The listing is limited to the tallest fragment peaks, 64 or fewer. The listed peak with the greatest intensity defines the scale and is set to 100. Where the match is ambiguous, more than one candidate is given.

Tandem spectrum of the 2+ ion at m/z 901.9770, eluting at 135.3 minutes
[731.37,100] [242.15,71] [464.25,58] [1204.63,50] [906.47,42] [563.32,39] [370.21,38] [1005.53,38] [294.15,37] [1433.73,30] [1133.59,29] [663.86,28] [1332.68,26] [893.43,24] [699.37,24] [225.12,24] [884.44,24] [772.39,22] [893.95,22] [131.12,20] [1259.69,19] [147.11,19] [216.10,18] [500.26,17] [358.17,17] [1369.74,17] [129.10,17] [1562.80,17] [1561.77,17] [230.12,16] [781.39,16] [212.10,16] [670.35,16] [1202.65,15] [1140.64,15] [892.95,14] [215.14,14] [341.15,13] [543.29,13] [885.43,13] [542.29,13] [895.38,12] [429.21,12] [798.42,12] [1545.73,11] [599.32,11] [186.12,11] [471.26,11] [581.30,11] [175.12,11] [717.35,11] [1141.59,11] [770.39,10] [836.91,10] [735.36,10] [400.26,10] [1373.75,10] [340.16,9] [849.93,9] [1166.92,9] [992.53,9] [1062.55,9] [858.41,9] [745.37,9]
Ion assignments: y1 +K = 147.11, y2 +M(+15.99) = 294.15, y4 +GI = 464.25, y5 +V = 563.32, y8 +DEV = 906.47, y9 +V = 1005.53, y10 +Q = 1133.59, y11 +A = 1204.63, y12 +Q = 1332.68, y13 +T = 1433.73, y14 +Q = 1561.77, y14 2+ = 781.39, b2 +LQ = 242.15, b3 +Q = 370.21, b4 +T = 471.26, b5 +Q = 599.32, b6 +A = 670.35, b7 +Q = 798.42, y1-H2O = 129.10, y4-CH4SO = 400.26, y13-CH4SO = 1369.74, y14-H2O 2+ = 772.39, y15-NH3 2+ = 836.91, b2-NH3 = 225.12, b5-H2O = 581.30, int QT-H2O = 212.10, int QT = 230.12, int QQT-H2O = 340.16, int QQT = 358.17, int QTQA = 429.21
Top candidate: LQQTQAQVDEVVGIM(+15.99)K, secure, 99%
Modifications: oxidation on M15 | Calculated mass: 1801.9244 Da | Precursor mass error: +8.3 ppm | Explained intensity: 56% | Backbone bonds with an ion: 11 of 15 | Protein's organism: Caenorhabditis elegans

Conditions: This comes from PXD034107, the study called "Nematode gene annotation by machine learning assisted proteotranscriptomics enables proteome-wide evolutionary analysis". The specimen is from Caenorhabditis elegans. Conditions of this sample: fraction: gel slice 7. Protein cleavage by trypsin. Spectra from Q Exactive, fragmentation method HCD.